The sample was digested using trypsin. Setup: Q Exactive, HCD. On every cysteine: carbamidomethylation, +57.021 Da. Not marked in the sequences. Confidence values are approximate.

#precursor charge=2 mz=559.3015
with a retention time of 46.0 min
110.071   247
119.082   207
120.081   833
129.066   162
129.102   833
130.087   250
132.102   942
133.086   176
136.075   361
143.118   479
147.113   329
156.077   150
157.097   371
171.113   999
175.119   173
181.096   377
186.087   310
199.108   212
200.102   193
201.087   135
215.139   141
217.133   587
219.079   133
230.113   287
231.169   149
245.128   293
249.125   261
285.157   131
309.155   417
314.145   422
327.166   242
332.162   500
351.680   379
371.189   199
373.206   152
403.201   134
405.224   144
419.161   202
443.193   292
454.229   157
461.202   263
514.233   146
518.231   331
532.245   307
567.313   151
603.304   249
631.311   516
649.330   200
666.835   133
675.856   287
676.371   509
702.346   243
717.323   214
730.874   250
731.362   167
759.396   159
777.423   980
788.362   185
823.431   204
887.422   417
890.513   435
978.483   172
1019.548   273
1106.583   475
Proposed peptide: VAEAM[+15.9949]LAQGVL
Match probability: 0.99
PTMs: oxidation on M5
Precursor mass error: +3.2 ppm
Explained intensity: 30%
Bond coverage: 7 of 10
Precursor neutral mass: 1116.588 Da
Order taken from the database: V1-A2, E3-A4, Q8-G9
Identified fragments:
132.102: y1
143.118: a2
171.113: b2
231.169: y2
285.157: int QGV
332.162: int AM[+15.9949]L
371.189: b4
403.201: int AM[+15.9949]LA
419.161: int AEAM[+15.9949]
454.229: b5-64
461.202: int EAM[+15.9949]L
518.231: b5
567.313: b6-64
631.311: b6
702.346: b7
823.431: b9-64
887.422: b9